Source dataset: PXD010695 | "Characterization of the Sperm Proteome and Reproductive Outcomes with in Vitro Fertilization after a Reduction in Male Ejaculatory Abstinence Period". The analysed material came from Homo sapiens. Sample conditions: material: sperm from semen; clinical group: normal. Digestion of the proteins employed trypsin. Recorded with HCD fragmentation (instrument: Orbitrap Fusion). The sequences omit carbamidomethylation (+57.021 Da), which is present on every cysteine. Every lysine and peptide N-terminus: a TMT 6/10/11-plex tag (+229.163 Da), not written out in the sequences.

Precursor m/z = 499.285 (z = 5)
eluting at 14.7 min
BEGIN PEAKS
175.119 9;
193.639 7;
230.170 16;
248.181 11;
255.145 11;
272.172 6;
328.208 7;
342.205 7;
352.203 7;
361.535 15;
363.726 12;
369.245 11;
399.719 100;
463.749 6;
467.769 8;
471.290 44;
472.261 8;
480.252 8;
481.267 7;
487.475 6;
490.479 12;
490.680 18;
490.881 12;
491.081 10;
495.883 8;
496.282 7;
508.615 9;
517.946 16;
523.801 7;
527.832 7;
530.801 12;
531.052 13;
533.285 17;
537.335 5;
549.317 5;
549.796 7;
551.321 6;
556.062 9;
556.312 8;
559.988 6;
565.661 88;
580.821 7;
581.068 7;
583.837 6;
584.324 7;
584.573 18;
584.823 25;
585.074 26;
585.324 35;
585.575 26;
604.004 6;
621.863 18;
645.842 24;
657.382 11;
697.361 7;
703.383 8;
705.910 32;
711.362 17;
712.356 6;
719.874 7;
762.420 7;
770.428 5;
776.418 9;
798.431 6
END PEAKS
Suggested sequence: RPAEDQRPAGMLPNKTPR
Estimated probability: 99%
Other possibilities: none found
Formula: C101[13C]8H184N32[15N]2O30S; Calculated monoisotopic mass: 2491.3847 Da; Backbone bonds with an ion: 11 of 17; Protein match: Protein SPATA31F1 (SPATA31F1, Q6ZU69); Organism: Homo sapiens; Residues the ladder does not order: P2-E4, G10-M11, P13-T16
Assigned peaks: 175.119 [y1]; 193.639 [b1^2]; 230.170 [whole tag]; 255.145 [y2-NH3]; 272.172 [y2]; 342.205 [b4^2]; 361.535 [b7^3]; 399.719 [b5^2]; 463.749 [b6^2]; 471.290 [y6^2]; 480.252 [b11^3]; 495.883 [precursor-NH3^5]; 517.946 [b12^3]; 527.832 [y7^2]; 533.285 [b7-NH3^2]; 537.335 [b3-NH3]; 565.661 [y13^3]; 604.004 [y14^3]; 621.863 [y9^2]; 645.842 [b10-NH3^2]; 657.382 [y10^2]; 705.910 [y11^2]; 711.362 [b11-NH3^2]; 719.874 [b11^2]; 776.418 [b12^2]; 798.431 [b5]